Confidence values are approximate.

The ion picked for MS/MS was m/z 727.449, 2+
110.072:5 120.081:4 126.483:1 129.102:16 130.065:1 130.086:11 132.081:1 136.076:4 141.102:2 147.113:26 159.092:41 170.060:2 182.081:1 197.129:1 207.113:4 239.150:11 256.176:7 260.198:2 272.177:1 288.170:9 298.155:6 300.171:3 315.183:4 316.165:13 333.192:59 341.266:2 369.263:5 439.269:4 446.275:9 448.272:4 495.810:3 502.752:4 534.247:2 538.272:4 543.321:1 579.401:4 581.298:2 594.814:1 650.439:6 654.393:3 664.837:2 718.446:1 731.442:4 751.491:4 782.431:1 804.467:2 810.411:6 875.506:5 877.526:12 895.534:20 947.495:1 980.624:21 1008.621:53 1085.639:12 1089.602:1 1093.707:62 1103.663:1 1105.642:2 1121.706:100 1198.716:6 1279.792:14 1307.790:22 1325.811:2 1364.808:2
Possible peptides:
- VRIPIATGSLIWK	99%
Modifications: none | Formula: C69H116N18O16 | Intensity explained: 88% | Bonds covered: 9 of 12 | Measured neutral mass: 1452.883 Da
Annotated peaks: y_1+ (147.11), y_2+ (333.19), y_3+ (446.28), y_7+ (804.47), y_8+ (875.51), y_10+ (1085.64), y_10++ (543.32), y_11+ (1198.72), b_2+ (256.18), b_3+ (369.26), b_5+ (579.40), b_6+ (650.44), b_7+ (751.49), b_9+ (895.53), b_9++ (448.27), b_10+ (1008.62), b_11+ (1121.71), b_12+ (1307.79), b_12++ (654.39), y_1-H2O+ (129.10), y_1-NH3+ (130.09), y_2-H2O+ (315.18), y_2-NH3+ (316.17), b_2-NH3+ (239.15), b_9-H2O+ (877.53), b_9-H2O++ (439.27), b_10-H2O++ (495.81), a_3+ (341.27), a_10+ (980.62), a_11+ (1093.71), a_12+ (1279.79), p-H2O++ (718.45), int(IW-CO) (272.18), int(IW) (300.17), immonium W (159.09)

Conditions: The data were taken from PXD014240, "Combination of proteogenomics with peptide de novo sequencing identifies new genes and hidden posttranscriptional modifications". The analysed material came from Sordaria macrospora. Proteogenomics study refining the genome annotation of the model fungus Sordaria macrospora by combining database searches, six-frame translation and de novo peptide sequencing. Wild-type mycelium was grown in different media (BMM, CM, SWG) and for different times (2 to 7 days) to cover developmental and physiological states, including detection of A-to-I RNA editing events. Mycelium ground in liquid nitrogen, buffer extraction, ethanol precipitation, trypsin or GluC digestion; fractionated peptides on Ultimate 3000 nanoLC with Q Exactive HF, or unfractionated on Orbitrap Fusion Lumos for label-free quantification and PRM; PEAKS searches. Conditions of this sample: strain: R19027 (wild type); genotype: wild type; genome: PRJNA391581; material: mycelium; time: 7 days; medium: BMM liquid medium; method: trypsin digestion, pH 8. Enzyme: trypsin.